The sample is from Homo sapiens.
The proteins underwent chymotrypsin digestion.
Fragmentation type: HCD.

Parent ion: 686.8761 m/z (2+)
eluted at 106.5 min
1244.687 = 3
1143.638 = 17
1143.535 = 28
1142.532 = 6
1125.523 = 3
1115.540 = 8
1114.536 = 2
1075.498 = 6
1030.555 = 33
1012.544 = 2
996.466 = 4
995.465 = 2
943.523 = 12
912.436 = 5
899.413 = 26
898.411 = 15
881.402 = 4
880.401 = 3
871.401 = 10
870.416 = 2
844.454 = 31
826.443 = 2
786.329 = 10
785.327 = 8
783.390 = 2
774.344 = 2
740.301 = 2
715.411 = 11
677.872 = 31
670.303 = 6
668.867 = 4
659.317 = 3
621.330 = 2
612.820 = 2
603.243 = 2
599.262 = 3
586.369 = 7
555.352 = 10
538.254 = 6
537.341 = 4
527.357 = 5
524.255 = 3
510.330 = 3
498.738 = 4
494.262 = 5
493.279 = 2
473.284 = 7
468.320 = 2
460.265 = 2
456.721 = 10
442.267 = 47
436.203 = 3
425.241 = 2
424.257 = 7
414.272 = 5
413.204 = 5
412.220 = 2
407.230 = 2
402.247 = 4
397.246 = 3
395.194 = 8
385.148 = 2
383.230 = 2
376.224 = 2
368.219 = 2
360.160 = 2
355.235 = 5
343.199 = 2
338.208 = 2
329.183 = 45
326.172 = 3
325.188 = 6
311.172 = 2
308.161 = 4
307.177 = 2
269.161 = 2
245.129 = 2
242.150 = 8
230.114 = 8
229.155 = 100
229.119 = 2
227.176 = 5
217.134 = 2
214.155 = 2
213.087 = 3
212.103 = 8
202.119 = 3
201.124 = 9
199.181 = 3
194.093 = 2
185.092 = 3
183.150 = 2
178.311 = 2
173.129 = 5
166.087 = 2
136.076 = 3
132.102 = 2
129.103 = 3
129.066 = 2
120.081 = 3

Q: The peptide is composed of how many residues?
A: It contains 12 residues.

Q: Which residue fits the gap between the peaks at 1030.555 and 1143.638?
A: The match is leucine or isoleucine (L/I): gap 113.083, residue mass 113.084.

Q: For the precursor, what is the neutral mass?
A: Evaluating 2 × (m/z − 1.00728) gives 1371.738 Da.

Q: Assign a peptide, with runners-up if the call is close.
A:
  QTISVEELARNL | 99%

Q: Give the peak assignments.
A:
- 132.102: y1
- 202.119: a2
- 212.103: b2-H2O
- 213.087: b2-NH3
- 229.119: y2-NH3
- 230.114: b2
- 325.188: b3-H2O
- 326.172: b3-NH3
- 343.199: b3
- 402.247: y3
- 412.220: b4-H2O
- 413.204: b4-NH3
- 473.284: y4
- 586.369: y5
- 612.820: b11-NH3++
- 621.330: b11++
- 677.872: precursor-H2O++
- 715.411: y6
- 826.443: y7-H2O
- 844.454: y7
- 943.523: y8
- 1012.544: y9-H2O
- 1030.555: y9
- 1143.638: y10
- 1244.687: y11